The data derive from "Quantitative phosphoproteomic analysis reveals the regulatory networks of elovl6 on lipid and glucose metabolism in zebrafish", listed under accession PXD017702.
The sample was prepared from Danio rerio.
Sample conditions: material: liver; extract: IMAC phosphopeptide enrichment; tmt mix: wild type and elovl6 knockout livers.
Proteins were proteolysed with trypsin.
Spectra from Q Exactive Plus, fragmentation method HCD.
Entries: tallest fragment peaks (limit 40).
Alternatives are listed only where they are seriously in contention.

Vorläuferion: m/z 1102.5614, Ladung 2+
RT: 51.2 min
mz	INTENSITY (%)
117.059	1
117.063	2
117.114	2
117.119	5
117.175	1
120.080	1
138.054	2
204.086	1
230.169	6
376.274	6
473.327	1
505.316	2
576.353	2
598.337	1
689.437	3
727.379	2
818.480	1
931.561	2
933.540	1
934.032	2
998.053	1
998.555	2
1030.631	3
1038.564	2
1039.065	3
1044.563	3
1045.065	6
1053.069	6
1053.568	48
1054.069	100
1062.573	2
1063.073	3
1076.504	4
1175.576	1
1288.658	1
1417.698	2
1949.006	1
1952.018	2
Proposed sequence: (ac)-S(ph)EK(tmt)ESFDVLELAEK(tmt)
Match probability: 98%
Other contenders: n/a
Chemical formula: C89[13C]8H157N18[15N]2O35P | Backbone bonds with an ion: 9 of 13 | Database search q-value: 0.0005 | Source protein: FUN14 domain-containing protein 2 (fundc2, A0A0R4ITL8) | Location: 2-15 | Neutral mass: 2203.108 Da | Residues whose order the peaks leave open: K3-D7
Annotated peaks: y1+ at 376.274 | y2+ at 505.316 | y3+ at 576.353 | y4+ at 689.437 | y5+ at 818.480 | y6+ at 931.561 | y7+ at 1030.631 | y12++ at 933.540 | y13++ at 998.053 | b3-H3PO4+ at 598.337 | b4-H3PO4+ at 727.379 | b7-H3PO4+ at 1076.504 | b8-H3PO4+ at 1175.576 | b9-H3PO4+ at 1288.658 | b10-H3PO4+ at 1417.698 | precursor-H3PO4++ at 1053.568 | Imm-F at 120.080 | whole tag at 230.169 | y13++ 13C at 998.555 | precursor-H3PO4++ 13C at 1054.069